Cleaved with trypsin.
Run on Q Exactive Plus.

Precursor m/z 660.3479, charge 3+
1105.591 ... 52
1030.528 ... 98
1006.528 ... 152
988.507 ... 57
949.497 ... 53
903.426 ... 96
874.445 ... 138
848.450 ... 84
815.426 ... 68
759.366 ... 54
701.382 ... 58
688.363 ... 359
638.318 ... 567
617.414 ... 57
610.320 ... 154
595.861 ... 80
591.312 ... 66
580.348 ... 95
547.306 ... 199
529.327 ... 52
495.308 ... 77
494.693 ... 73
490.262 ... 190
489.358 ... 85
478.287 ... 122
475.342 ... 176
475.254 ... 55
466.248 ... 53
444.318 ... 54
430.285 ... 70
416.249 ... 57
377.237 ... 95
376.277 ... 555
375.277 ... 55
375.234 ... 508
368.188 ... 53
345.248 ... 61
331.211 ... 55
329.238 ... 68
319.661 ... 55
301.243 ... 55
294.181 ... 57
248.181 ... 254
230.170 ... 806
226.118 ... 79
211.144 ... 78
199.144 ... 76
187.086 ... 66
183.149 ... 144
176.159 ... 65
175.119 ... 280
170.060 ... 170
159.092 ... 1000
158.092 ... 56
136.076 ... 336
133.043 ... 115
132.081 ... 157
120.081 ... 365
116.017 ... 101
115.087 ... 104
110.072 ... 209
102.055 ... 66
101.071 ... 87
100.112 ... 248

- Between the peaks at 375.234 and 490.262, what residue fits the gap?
  The gap is 115.028, which matches asparagine (N) with deamidation, residue mass 115.027.

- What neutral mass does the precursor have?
  Result 1978.022 Da; calc: (m/z − 1.00728) × 3.

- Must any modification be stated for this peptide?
  Yes. On the peptide: a TMT 6/10/11-plex tag on the N-terminus, carbamidomethylation on C3 and deamidation on N12.

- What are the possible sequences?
  (+229.16)-FTC(+57.02)PLTGVWPTN(+0.98)TVR
Chance of being right: 0.99
Runners-up: none in contention

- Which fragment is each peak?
  immonium F 120.08, immonium C(cam) 133.04, y1-17 158.09, immonium W 159.09, y1 175.12, int. PL-28 183.15, int. PL 211.14, cleaved tag 230.17, y3 375.23, b1 377.24, b2 478.29, y4 490.26, y5 591.31, a3 610.32, b3 638.32, y6 688.36, b5 848.45, y7 874.45, b6 949.50, b7-18 988.51, b7 1006.53, y9 1030.53, b8 1105.59